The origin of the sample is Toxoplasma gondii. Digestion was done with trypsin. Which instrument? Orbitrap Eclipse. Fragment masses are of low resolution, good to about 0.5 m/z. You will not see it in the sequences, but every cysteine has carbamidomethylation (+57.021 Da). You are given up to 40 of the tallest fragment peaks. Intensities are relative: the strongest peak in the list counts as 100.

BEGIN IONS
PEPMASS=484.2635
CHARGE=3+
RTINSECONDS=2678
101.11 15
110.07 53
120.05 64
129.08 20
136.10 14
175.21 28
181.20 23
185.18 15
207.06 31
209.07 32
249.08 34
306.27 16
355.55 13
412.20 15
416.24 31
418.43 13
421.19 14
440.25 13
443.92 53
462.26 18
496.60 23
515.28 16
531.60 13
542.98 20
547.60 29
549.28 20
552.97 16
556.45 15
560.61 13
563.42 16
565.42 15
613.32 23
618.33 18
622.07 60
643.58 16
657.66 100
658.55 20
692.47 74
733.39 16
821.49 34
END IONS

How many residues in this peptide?
It has 12 residues.

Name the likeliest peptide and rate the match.
HAIQDILEEARR - firm, 99%

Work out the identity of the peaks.
| m/z | ion |
|---|---|
| 110.07 | imm H |
| 175.21 | y1 |
| 181.20 | a2 |
| 209.07 | b2 |
| 443.92 | y7++ |
| 556.45 | y9-H2O++ |
| 565.42 | y9++ or b5 |
| 622.07 | y10++ |
| 657.66 | y11++ |

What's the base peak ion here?
m/z 657.66 is y11++: the last 11 residues (AIQDILEEARR), charge 2+.

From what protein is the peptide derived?
BCS1 family isoform 9, putative (TGME49_243490, S8F6Y6), residues 195 to 206.

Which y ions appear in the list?
y1, y7, y10 and y11.

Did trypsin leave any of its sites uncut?
1; cleavage was missed after R11.